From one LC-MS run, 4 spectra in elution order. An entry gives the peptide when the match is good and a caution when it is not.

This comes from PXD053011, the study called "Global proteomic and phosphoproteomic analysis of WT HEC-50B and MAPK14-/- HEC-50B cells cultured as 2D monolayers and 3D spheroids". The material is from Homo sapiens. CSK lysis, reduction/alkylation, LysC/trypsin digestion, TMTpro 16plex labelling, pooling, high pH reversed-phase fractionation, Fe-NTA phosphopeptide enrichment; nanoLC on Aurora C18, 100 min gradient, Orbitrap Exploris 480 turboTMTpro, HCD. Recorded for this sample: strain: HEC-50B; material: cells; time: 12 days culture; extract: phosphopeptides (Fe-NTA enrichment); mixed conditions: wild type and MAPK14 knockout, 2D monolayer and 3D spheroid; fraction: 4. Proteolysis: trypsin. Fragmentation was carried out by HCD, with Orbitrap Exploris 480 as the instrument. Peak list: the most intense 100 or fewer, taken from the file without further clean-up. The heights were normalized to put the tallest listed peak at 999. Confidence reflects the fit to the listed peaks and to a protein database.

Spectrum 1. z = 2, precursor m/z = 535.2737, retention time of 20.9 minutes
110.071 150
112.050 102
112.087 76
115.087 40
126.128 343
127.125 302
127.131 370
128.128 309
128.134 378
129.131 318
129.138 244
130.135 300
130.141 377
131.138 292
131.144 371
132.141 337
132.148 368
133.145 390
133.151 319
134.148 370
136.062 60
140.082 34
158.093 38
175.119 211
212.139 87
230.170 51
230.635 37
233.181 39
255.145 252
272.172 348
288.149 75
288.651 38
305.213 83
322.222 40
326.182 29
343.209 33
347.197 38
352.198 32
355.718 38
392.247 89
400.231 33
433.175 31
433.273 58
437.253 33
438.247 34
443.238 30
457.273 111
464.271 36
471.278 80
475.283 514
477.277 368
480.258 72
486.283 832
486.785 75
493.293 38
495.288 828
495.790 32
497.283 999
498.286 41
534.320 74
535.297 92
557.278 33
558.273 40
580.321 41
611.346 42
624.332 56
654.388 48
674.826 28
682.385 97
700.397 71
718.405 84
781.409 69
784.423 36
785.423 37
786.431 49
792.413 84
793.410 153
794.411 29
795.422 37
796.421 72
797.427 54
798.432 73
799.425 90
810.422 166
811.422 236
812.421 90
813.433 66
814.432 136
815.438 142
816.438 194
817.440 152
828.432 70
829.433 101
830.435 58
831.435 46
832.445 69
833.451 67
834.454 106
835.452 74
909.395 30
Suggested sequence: (+304.21)-ST(+79.97)PGAPR
ID confidence: 99%
Modifications: a TMTpro tag on the N-terminus and phosphorylation on T2
Molecular formula: C36[13C]7H74N11[15N]2O16P
Calculated mass: 1068.5290 Da
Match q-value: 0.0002
Observed mass: 1068.533 Da
Peak assignments: 175.119 [y1] | 272.172 [y2] | 343.209 [y3] | 400.231 [y4] | 497.283 [y5] | 392.247 [b1] | 158.093 [y1-17] | 255.145 [y2-17] | 326.182 [y3-17] | 480.258 [y5-17] | 580.321 [y6-98] | 475.283 [b2-98] | 700.397 [b5-98] | 486.283 [parent-98^2] | 112.087 [imm. R-17] | 305.213 [whole tag] | 126.128 [reporter] | 127.125 [reporter] | 127.131 [reporter] | 128.128 [reporter] | 128.134 [reporter] | 129.131 [reporter] | 129.138 [reporter] | 130.135 [reporter] | 130.141 [reporter] | 131.138 [reporter] | 131.144 [reporter] | 132.141 [reporter] | 132.148 [reporter] | 133.145 [reporter] | 133.151 [reporter] | 134.148 [reporter] | 486.785 [parent-98^2 13C] | 498.286 [y5 13C]

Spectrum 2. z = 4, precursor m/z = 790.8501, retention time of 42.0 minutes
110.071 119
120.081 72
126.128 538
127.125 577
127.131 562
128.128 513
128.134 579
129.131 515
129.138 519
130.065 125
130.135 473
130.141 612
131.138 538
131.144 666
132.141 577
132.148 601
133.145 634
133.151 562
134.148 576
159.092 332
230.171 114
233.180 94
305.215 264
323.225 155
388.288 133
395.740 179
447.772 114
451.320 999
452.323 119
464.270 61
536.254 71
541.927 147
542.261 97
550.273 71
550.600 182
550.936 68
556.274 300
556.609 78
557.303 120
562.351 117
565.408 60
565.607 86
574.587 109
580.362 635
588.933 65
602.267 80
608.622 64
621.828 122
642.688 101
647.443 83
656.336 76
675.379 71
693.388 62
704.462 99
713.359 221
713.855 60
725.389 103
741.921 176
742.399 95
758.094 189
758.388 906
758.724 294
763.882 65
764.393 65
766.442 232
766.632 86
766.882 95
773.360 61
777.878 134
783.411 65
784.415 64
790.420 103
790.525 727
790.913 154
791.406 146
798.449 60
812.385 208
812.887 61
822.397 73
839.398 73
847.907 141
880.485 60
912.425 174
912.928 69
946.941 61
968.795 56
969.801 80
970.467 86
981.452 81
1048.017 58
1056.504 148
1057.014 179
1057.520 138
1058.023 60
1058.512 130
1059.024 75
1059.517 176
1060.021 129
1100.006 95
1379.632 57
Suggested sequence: (+304.21)-TRLDHGEES(+79.97)NES(+79.97)AESSSNWEK(+304.21)
ID confidence: 50%
Lower-ranked matches: (+304.21)-TRLDHGEES(+79.97)NESAES(+79.97)SSNWEK(+304.21) (25%); (+304.21)-TRLDHGEES(+79.97)NESAESS(+79.97)SNWEK(+304.21) (20%)
Localization is not certain.
Observed mass: 3159.371 Da
Peak assignments, taking the likeliest candidate: 451.320 [y1] | 580.362 [y2] | 766.442 [y3] | 880.485 [y4] | 395.740 [b4^2] | 464.270 [b5^2] | 557.303 [b7^2] | 621.828 [b8^2] | 562.351 [y2-18] | 656.336 [b9-98^2] | 713.359 [b10-98^2] | 777.878 [b11-98^2] | 110.071 [imm. H] | 159.092 [imm. W] | 305.215 [whole tag] | 126.128 [reporter] | 127.125 [reporter] | 127.131 [reporter] | 128.128 [reporter] | 128.134 [reporter] | 129.131 [reporter] | 129.138 [reporter] | 130.135 [reporter] | 130.141 [reporter] | 131.138 [reporter] | 131.144 [reporter] | 132.141 [reporter] | 132.148 [reporter] | 133.145 [reporter] | 133.151 [reporter] | 134.148 [reporter] | 452.323 [y1 13C] | 713.855 [b10-98^2 13C]

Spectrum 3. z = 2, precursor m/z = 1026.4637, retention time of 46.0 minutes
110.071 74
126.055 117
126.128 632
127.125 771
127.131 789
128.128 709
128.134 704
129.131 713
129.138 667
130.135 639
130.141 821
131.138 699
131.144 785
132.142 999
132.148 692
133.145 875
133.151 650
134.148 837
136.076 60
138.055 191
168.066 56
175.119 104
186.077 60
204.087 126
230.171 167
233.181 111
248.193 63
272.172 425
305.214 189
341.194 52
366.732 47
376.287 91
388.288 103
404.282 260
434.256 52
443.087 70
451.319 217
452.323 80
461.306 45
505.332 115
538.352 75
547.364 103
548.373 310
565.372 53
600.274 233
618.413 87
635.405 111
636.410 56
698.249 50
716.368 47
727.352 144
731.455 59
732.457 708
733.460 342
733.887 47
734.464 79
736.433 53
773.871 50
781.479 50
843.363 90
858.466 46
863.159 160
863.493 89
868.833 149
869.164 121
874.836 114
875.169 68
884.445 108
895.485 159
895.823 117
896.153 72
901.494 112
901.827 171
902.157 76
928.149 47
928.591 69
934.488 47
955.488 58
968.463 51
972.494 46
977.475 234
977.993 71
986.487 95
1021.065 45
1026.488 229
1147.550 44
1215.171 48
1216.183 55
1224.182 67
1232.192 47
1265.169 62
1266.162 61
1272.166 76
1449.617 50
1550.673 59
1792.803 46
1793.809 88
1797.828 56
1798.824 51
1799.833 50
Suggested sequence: (+304.21)-VTLYNTDQDGSDS(+79.97)PR
ID confidence: 98%
Modifications: a TMTpro tag on the N-terminus and phosphorylation on S13
Molecular formula: C76[13C]7H132N21[15N]2O35P
Calculated mass: 2050.9169 Da
Observed mass: 2050.913 Da
Peak assignments: 175.119 [y1] | 272.172 [y2] | 698.249 [y6] | 404.282 [b1] | 505.332 [b2] | 618.413 [b3] | 781.479 [b4] | 341.194 [y3-98] | 600.274 [y6-98] | 843.363 [y8-98] | 1449.617 [y13-98] | 1550.673 [y14-98] | 376.287 [a1] | 977.475 [parent-98^2] | 136.076 [imm. Y] | 305.214 [whole tag] | 126.128 [reporter] | 127.125 [reporter] | 127.131 [reporter] | 128.128 [reporter] | 128.134 [reporter] | 129.131 [reporter] | 129.138 [reporter] | 130.135 [reporter] | 130.141 [reporter] | 131.138 [reporter] | 131.144 [reporter] | 132.142 [reporter] | 132.148 [reporter] | 133.145 [reporter] | 133.151 [reporter] | 134.148 [reporter]

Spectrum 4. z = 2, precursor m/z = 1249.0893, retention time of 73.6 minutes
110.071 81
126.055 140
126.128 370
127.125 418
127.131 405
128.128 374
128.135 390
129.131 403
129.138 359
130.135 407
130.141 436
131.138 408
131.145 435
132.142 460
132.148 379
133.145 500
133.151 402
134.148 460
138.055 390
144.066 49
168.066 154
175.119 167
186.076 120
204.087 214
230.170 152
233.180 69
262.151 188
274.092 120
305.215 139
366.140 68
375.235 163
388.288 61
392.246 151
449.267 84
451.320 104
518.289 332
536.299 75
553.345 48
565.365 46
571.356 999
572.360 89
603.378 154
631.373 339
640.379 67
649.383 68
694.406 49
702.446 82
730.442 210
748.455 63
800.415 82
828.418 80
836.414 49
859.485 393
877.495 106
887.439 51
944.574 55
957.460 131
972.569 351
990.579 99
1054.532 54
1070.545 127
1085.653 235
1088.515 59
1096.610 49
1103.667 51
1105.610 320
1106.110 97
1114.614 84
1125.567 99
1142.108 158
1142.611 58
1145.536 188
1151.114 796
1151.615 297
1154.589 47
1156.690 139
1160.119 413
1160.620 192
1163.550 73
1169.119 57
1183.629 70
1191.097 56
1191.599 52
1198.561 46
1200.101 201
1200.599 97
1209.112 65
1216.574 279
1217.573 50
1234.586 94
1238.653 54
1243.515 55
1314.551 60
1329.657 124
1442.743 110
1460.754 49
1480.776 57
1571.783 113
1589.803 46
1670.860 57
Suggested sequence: (+304.21)-SGS(+79.97)IVELIAGGGSSC(+57.02)S(+79.97)PVLSR
ID confidence: 98%
Modifications: a TMTpro tag on the N-terminus, phosphorylation on S3, carbamidomethylation on C15 and phosphorylation on S16
Molecular formula: C92[13C]7H172N26[15N]2O40P2S
Calculated mass: 2496.1657 Da
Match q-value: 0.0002
Observed mass: 2496.164 Da
Peak assignments: 175.119 [y1] | 262.151 [y2] | 375.235 [y3] | 571.356 [y5] | 1243.515 [y12] | 1314.551 [y13] | 392.246 [b1] | 449.267 [b2] | 828.418 [b5] | 957.460 [b6] | 1070.545 [b7] | 1183.629 [b8] | 553.345 [y5-18] | 640.379 [y6-98] | 800.415 [y7-98] | 887.439 [y8-98] | 1088.515 [y11-98] | 1145.536 [y12-98] | 1216.574 [y13-98] | 1329.657 [y14-98] | 1442.743 [y15-98] | 1571.783 [y16-98] | 1670.860 [y17-98] | 518.289 [b3-98] | 631.373 [b4-98] | 730.442 [b5-98] | 859.485 [b6-98] | 972.569 [b7-98] | 1085.653 [b8-98] | 1156.690 [b9-98] | 1200.101 [parent-98^2] | 305.215 [whole tag] | 126.128 [reporter] | 127.125 [reporter] | 127.131 [reporter] | 128.128 [reporter] | 128.135 [reporter] | 129.131 [reporter] | 129.138 [reporter] | 130.135 [reporter] | 130.141 [reporter] | 131.138 [reporter] | 131.145 [reporter] | 132.142 [reporter] | 132.148 [reporter] | 133.145 [reporter] | 133.151 [reporter] | 134.148 [reporter] | 572.360 [y5 13C] | 1200.599 [parent-98^2 13C] | 1217.573 [y13-98 13C]